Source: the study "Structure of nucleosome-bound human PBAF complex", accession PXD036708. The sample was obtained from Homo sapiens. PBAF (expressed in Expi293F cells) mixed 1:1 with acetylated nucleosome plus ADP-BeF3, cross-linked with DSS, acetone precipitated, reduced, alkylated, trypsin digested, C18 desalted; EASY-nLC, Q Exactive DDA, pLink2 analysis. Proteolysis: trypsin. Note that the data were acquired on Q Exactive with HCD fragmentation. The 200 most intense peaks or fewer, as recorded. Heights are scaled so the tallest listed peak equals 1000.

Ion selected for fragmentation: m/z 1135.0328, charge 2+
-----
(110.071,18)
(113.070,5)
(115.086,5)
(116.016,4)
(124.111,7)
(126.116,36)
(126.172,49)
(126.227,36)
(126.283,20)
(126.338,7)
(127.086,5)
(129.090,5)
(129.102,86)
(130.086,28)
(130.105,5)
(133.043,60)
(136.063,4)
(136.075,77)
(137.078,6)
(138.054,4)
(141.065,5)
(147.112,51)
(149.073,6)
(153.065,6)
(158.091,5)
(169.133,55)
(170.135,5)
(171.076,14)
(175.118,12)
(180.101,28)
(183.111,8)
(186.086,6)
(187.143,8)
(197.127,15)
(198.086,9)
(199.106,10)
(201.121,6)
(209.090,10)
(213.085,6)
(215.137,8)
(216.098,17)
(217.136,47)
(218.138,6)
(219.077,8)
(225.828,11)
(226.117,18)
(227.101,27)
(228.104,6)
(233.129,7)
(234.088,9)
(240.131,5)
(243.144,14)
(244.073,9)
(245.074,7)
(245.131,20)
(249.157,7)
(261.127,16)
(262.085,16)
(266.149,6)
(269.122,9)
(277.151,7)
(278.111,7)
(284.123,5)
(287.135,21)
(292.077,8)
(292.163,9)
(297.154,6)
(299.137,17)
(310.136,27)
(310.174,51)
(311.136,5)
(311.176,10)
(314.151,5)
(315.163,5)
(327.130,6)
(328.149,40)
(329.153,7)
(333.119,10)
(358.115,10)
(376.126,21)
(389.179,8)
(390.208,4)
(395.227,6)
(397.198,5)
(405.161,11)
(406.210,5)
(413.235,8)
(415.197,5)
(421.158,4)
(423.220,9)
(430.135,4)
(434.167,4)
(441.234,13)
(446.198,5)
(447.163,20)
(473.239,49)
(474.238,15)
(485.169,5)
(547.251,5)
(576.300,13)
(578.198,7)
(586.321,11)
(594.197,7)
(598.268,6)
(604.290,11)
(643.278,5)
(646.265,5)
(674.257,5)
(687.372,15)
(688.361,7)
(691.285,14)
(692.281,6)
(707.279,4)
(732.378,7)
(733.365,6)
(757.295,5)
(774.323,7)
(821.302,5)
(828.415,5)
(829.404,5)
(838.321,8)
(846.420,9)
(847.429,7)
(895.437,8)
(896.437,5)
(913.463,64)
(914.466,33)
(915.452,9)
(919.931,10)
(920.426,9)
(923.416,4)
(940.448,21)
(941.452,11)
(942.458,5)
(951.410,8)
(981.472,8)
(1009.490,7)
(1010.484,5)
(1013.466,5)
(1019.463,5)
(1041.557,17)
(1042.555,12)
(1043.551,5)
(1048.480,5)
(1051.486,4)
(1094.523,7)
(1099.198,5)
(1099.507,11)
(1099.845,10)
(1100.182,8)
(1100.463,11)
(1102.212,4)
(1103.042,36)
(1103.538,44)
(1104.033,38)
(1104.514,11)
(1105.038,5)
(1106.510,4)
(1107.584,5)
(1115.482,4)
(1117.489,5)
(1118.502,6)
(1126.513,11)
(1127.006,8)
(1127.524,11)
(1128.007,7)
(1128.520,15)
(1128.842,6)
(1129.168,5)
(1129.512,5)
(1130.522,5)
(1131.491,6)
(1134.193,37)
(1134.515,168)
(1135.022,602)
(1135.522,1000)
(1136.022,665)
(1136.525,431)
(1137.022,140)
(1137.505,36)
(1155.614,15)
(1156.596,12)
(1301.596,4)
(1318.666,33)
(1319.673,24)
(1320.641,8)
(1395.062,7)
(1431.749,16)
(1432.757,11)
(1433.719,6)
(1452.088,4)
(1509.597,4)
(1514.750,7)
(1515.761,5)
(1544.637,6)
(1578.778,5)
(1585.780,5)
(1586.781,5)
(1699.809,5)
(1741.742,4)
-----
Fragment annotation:
147.112  y1
310.174  y2
473.239  y3
586.321  y4
687.372  y5
913.463  y7
1041.557  y8
1318.666  y10
1431.749  y11
1578.778  y12
245.131  b2
405.161  b3
691.285  b6
838.321  b7
951.410  b8
129.102  y1-H2O
130.086  y1-NH3
292.163  y2-H2O
674.257  b6-NH3
774.323  b7-CH4SO
821.302  b7-NH3
217.136  a2
923.416  a8
1103.042  p-CH4SO++
1126.513  p-NH3++
269.122  internal TNA-H2O
287.135  internal TNA
328.149  internal PET
333.119  internal NAM(+15.99)
358.115  internal C(+57.02)TN-H2O
376.126  internal C(+57.02)TN
406.210  internal YNK
434.167  internal TNAM(+15.99)
441.234  internal PETI
447.163  internal C(+57.02)TNA
133.043  C(cam) immonium
136.075  Y immonium
130.105  y1-H2O 13C
137.078  Y immonium 13C
218.138  a2 13C
311.176  y2 13C
329.153  internal PET 13C
474.238  y3 13C
914.466  y7 13C
1042.555  y8 13C
1043.551  y8 13C2
1103.538  p-CH4SO++ 13C
1104.033  p-CH4SO++ 13C2
1127.006  p-NH3++ 13C
1319.673  y10 13C
1432.757  y11 13C
Possible identities:
#1 LMC(+57.02)TNAM(+15.99)IYNKPETIYYK - firm, 99%
Monoisotopic mass: 2268.0629 Da
Mass error: -5.2 ppm
Matched intensity: 21%
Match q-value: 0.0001
Protein: Bromodomain-containing protein 7 (BRD7, Q9NPI1)